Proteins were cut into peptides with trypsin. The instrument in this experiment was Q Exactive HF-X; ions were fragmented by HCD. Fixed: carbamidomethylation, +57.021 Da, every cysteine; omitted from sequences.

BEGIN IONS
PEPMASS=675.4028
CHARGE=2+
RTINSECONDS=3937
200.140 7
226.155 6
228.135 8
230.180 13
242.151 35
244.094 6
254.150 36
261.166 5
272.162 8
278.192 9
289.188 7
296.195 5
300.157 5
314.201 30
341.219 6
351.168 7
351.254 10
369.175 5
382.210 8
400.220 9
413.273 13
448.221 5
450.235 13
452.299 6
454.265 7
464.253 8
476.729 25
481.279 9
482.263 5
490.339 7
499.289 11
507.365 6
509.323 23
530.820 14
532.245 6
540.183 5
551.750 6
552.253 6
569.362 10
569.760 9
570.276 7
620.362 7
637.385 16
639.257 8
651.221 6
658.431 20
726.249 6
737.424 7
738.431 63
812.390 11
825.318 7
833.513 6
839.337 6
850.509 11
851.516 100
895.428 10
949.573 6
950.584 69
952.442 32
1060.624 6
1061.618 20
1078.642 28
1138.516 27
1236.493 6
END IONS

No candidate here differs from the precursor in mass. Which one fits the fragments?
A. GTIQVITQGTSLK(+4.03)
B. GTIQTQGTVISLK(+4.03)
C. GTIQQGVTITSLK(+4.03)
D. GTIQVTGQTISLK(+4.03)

A
The b and y ion matches total 11 for A, 5 for B, 6 for C and 7 for D.

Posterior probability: 0.99
Peak labels:
internal QV-CO	200.140
internal QV	228.135
internal IQ	242.151
b3-H2O	254.150
b3	272.162
internal IQV	341.219
y3	351.254
b4-H2O	382.210
b4	400.220
y4	452.299
b5-H2O	481.279
b5-NH3	482.263
b5	499.289
y5	509.323
y10-H2O++	530.820
y6-NH3	620.362
y6	637.385
y7	738.431
y8-H2O	833.513
y8	851.516
y9	950.584
y10-H2O	1060.624
y10-NH3	1061.618
y10	1078.642